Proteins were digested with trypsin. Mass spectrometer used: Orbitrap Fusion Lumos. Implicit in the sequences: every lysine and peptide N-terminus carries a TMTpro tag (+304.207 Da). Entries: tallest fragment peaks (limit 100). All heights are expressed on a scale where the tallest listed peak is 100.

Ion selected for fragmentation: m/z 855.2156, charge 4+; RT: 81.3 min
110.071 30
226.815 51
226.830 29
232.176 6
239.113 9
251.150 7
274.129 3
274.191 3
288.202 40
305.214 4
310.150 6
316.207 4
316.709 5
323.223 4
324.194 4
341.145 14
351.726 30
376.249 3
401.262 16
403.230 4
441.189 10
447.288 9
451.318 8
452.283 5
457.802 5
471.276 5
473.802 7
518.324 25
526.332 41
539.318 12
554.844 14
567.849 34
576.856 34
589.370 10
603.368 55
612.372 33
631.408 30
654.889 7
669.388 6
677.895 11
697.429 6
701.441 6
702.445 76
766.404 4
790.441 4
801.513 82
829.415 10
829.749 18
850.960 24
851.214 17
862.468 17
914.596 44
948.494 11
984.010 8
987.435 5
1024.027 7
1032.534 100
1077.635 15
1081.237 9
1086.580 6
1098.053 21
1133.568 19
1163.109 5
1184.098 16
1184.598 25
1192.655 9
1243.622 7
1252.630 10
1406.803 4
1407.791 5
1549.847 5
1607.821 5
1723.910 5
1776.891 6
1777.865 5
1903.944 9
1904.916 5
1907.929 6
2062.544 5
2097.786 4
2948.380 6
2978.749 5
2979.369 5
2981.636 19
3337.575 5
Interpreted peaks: y2 +LR at 288.202, y3 +D at 403.230, y6 +QNK at 1077.635, y6 2+ at 539.318, y7 +D at 1192.655, y9 +TI at 1406.803, y11 +VW[+31.9898] at 1723.910, y11 2+ at 862.468, y13 2+ +GD at 948.494, y14 2+ +A at 984.010, y15 2+ +P at 1032.534, y16 2+ +M at 1098.053, y17 2+ +A at 1133.568, y18 2+ +T at 1184.098, y19 2+ +H at 1252.630, b1 +A at 376.249, b2 +A at 447.288, b3 +A at 518.324, b4 +I at 631.408, b5 +A at 702.445, b6 +V at 801.513, b7 +I at 914.596, b8 2+ +H at 526.332, b9 2+ +T at 576.856, b10 2+ +A at 612.372, b11 2+ +M at 677.895, b14 2+ +PAG at 790.441, y10-NH3 at 1607.821, y15-NH3 2+ at 1024.027, y19-H2O 2+ at 1243.622, b9-H2O 2+ at 567.849, b10-H2O 2+ at 603.368, parent-NH3 4+ at 850.960, int HT at 239.113, int IH at 251.150, int HTA at 310.150, int PAGD at 341.145, int HTAM at 441.189, H immonium at 110.071, tag ion at 305.214, parent-NH3 4+ iso1 at 851.214, y18 2+ iso1 at 1184.598
Candidate peptides:
1. AAAIAVIHTAMPAGDVW[+31.9898]TIDQNKDLR	90%
Mods: dioxidation on W17 | Mass error: -1.1 ppm | Share of listed intensity explained: 71% | Cleavages seen: 20 of 25 | Source protein: Fimbrial protein pilA (pilA, Q6MNG6) | Location: 158-183 | Species: Bdellovibrio bacteriovorus | Neutral mass: 3416.833 Da | Order not shown by the fragments: V16-W17, T18-I19, Q21-K23, L25-R26